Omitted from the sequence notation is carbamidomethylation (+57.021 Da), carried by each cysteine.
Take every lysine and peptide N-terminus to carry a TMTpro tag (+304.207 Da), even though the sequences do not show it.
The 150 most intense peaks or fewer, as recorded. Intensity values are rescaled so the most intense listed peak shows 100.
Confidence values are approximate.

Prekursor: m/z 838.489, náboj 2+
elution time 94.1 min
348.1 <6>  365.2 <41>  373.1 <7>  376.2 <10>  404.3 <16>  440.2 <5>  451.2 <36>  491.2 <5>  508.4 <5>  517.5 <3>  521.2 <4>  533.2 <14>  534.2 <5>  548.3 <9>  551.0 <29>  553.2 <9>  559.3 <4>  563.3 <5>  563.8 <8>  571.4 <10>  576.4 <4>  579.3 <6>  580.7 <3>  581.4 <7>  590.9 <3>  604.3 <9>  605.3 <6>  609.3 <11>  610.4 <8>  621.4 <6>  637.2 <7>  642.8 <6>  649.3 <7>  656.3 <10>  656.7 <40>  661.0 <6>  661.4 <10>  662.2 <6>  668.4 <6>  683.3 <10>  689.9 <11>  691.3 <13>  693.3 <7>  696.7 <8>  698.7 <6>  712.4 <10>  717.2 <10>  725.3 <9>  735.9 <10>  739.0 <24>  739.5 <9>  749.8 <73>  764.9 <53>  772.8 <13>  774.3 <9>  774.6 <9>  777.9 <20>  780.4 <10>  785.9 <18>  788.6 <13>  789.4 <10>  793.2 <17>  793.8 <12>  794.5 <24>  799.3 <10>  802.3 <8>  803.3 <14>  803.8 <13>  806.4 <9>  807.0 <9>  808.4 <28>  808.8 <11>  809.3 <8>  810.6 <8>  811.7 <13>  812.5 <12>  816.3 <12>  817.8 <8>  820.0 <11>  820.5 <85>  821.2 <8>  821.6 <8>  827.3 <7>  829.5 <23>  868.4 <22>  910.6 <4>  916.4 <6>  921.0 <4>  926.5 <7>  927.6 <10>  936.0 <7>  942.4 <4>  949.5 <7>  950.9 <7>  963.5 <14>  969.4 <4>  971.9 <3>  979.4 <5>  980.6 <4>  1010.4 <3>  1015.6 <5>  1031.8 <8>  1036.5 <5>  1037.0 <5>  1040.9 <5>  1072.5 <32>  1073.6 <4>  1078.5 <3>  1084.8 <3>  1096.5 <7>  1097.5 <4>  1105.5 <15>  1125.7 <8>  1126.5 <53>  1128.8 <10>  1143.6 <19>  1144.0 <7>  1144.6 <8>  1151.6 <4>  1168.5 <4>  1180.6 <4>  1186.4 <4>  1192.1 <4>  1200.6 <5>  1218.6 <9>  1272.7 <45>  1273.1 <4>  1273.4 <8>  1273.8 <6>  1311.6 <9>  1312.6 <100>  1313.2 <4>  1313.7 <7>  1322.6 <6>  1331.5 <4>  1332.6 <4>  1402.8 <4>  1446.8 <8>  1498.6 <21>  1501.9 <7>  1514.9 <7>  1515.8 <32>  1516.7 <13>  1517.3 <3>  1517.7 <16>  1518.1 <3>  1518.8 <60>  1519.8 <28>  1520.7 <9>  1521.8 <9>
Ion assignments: y5 571.4 | y8 +PAE 868.4 | y9 +F 1015.6 | y10 +G 1072.5 | y11 +A 1143.6 | y12 +E 1272.7 | b1 +V 404.3 | b2 +E 533.2 | b3 +A 604.3 | b4 +G 661.4 | b5 +F 808.4 | b8 +PAE 1105.5 | b9 +L 1218.6 | b11 +LA 1402.8 | b12 +V 1501.9 | y4-18 440.2 | y6-17 683.3 | y11-17 1126.5 | b9-18 1200.6 | a1 376.2 | a3 576.4 | a5 780.4 | parent-18^2 829.5 | b2 M+1 534.2 | y10 M+1 1073.6
Peptide candidates:
- VEAGFPAELLAVR (99%)
Modified residues: only the fixed ones | Monoisotopic mass: 1674.9629 Da | Intensity explained: 20% | Observed mass: 1674.963 Da

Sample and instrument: The sample originates from Streptomyces formicae. The study examines how the formicamycin biosynthetic gene cluster in Streptomyces formicae is regulated by its pathway-specific regulators, including the redox-sensitive MarR-family repressor ForJ. Whole-cell proteomics compared wild type with a forJ deletion mutant grown on solid medium, using TMT16plex multiplexing with high-pH reversed-phase fractionation. Sample conditions: material: whole-cell biomass; medium: SFM agar; time: 5 days growth. The proteins were cleaved with trypsin. For these measurements the instrument was Orbitrap Eclipse and fragmentation was done by CID. Fragments were measured at unit resolution, so match them within 0.5 m/z.